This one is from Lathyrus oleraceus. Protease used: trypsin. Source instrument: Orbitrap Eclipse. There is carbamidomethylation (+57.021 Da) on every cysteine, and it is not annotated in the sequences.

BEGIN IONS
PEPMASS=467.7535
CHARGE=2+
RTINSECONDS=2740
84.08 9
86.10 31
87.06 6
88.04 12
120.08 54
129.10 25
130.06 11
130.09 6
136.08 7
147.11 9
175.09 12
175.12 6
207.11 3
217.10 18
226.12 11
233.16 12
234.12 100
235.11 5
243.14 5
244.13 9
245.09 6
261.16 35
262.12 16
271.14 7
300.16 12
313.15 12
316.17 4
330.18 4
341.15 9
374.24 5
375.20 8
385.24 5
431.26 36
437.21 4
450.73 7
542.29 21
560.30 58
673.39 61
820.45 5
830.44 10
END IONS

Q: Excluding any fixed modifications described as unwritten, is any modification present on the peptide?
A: None.

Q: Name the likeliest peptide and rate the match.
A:
1. NFIEGLNK 99%

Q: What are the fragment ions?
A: K-17 immonium (84.08), L/I immonium (86.10), a1 (87.06), F immonium (120.08), y1-18 (129.10), y1-17 (130.09), y1 (147.11), a2 (234.12), y2-17 (244.13), b2-17 (245.09), y2 (261.16), b2 (262.12), IEG internal (300.16), y3 (374.24), b3 (375.20), y4 (431.26), y5-18 (542.29), y5 (560.30), y6 (673.39), y7 (820.45)

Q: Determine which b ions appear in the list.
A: b2 and b3.

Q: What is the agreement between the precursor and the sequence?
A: The error is +0.5 ppm, given a calculated m/z of 467.7533.